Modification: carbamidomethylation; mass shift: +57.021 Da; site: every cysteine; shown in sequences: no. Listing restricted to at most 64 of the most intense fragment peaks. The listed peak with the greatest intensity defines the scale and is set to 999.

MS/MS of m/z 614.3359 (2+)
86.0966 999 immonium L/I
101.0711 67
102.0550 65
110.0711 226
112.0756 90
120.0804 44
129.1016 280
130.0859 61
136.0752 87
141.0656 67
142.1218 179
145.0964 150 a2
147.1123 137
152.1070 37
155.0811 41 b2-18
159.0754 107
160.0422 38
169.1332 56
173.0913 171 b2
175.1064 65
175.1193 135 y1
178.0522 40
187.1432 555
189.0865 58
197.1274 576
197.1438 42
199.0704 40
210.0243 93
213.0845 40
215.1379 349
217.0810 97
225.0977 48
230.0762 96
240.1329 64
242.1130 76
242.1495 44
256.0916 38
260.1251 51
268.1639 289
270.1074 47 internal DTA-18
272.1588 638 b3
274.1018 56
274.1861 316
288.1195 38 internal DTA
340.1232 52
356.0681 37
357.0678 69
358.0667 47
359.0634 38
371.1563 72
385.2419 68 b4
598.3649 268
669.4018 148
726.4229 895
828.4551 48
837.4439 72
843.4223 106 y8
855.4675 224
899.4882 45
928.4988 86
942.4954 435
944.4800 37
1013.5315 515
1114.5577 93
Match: TAVIPNGIDTAR (prob. 90%)
Modified residues: none; Elemental formula: C52H90N16O18; Explained intensity: 24%; Bond coverage: 4 of 11; Residues the ladder does not order: T1-A2, P5-A11

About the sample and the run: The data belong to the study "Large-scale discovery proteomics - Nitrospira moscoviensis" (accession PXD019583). The sample derives from Nitrospira moscoviensis. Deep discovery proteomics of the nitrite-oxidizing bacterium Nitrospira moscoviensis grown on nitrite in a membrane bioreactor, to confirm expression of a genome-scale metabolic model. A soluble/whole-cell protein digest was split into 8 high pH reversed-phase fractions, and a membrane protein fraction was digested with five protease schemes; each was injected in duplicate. Digestion enzyme: trypsin. Measurements were performed with Q Exactive as the instrument.